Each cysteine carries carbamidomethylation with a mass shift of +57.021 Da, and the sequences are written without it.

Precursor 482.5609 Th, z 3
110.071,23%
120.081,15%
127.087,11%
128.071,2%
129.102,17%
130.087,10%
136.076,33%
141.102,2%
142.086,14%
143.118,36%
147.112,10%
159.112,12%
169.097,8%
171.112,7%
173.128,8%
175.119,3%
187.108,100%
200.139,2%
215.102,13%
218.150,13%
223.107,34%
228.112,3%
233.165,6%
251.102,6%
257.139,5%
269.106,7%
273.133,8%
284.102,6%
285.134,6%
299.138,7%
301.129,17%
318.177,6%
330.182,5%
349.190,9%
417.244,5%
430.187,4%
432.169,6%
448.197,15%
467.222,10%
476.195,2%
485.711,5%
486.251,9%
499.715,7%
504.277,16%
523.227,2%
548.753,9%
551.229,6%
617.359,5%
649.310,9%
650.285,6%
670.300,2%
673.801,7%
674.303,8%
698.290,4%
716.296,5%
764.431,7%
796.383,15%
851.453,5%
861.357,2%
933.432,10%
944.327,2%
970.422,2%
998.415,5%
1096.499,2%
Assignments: y1 +K at 147.112 | y2 +A at 218.150 | y3 +M at 349.190 | y4 +H at 486.251 | y5 +Y at 649.310 | y6 +F at 796.383 | y7 +H at 933.432 | y7²⁺ at 467.222 | y8 +Y at 1096.499 | y8²⁺ at 548.753 | y10²⁺ +SY at 673.801 | b2 +VS at 187.108 | b5 +YYH at 650.285 | y1-H2O at 129.102 | y1-NH3 at 130.087 | y2-H2O at 200.139 | b2-H2O at 169.097 | a2 at 159.112 | int. SY-CO at 223.107 | int. SY at 251.102 | int. HF-CO at 257.139 | int. HM at 269.106 | int. YH-CO at 273.133 | int. HF at 285.134 | int. YH at 301.129 | int. YHM at 432.169 | int. YHF at 448.197 | H immonium at 110.071 | F immonium at 120.081 | Y immonium at 136.076 | y10²⁺ 13C at 674.303
Proposed peptides: {"VSYYHFYHMAK": 0.99}
Modifications: none
Theoretical neutral mass: 1444.6598 Da
Precursor error: +0.7 ppm
Explained intensity: 67%
Cleavages seen: 10 of 10

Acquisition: Biological source: Homo sapiens. Peptides were fragmented with HCD.